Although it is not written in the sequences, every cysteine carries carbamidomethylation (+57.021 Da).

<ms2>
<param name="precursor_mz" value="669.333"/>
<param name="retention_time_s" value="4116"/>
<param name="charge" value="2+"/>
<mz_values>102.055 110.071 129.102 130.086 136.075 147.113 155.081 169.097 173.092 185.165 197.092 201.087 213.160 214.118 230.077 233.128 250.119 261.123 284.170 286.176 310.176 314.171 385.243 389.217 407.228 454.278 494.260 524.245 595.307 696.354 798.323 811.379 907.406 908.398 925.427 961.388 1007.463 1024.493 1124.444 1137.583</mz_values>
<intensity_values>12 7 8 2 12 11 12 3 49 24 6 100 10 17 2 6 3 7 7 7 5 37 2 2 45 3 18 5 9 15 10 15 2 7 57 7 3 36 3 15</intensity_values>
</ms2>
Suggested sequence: AEIVNDTTSPYK
Match confidence: low
Runners-up: AELVNDTTSPYK (low)
Mass alone cannot separate the I and L versions.
Observed mass: 1336.651 Da
Peak assignments, taking the likeliest candidate: immonium E 102.06 | y1-H2O 129.10 | y1-NH3 130.09 | immonium Y 136.08 | y1 147.11 | a2 173.09 | internal-IV-CO 185.17 | b2 201.09 | internal-IV 213.16 | internal-VN 214.12 | internal-ND 230.08 | internal-PY-CO 233.13 | internal-PY 261.12 | a3 286.18 | y2 310.18 | b3 314.17 | y3-H2O 389.22 | y3 407.23 | y4 494.26 | y5 595.31 | y6 696.35 | y7 811.38 | y8-H2O 907.41 | y8-NH3 908.40 | y8 925.43 | y9-NH3 1007.46 | y9 1024.49 | y10 1137.58

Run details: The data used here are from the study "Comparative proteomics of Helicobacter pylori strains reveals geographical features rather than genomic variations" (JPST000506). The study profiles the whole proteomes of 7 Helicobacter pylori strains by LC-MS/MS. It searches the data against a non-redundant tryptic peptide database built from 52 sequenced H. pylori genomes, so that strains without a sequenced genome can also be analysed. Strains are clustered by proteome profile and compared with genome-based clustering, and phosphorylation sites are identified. Conditions of this sample: organism: Helicobacter pylori. Proteins were proteolysed with trypsin.